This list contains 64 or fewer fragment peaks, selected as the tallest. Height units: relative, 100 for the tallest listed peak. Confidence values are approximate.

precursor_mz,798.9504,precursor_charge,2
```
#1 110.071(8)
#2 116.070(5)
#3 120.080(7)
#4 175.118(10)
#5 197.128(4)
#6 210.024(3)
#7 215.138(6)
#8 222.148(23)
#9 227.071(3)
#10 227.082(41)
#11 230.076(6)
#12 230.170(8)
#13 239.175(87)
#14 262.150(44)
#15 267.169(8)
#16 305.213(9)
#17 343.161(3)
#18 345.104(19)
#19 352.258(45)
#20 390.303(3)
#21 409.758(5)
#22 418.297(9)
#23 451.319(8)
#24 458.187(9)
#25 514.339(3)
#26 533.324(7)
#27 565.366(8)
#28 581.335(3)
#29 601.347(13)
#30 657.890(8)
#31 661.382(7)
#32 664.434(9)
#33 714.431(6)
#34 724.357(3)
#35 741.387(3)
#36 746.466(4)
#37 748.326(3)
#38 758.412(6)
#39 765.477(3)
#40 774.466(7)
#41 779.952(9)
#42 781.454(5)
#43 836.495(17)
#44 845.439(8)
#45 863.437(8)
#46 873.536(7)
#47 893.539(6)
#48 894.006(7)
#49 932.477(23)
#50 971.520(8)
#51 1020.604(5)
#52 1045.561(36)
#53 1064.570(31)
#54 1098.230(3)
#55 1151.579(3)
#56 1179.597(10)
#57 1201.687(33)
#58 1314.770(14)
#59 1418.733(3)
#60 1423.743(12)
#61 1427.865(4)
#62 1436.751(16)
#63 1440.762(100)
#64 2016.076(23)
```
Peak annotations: 175.12 y1 +R | 262.15 y2 +S | 724.36 y6 | 1064.57 y10 | 1179.60 y11 +D | 418.30 b1 +[+304.2071]-L | 533.32 b2 +D | 661.38 b4 +AG | 774.47 b5 +L | 873.54 b6 +V | 1020.60 b7 +F | 390.30 a1 | 746.47 a5 | 120.08 Imm-F | 305.21 whole tag
Matches: {"[+304.2071]-LDAGLVFLSDSR": "99%"}
PTMs: a TMTpro tag on the N-terminus
Chemical formula: C65[13C]7H118N16[15N]2O22
Precursor mass error: +1.2 ppm
Share of listed intensity explained: 19%
Cleavages seen: 8 of 11
Measured neutral mass: 1595.886 Da
Order taken from the database: A3-G4, L8-D10

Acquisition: Digestion: trypsin. The mass spectrometer used for acquisition was Orbitrap Exploris 480. The peak lists were processed by MaxQuant, which moves fragments of known charge to their 1+ m/z.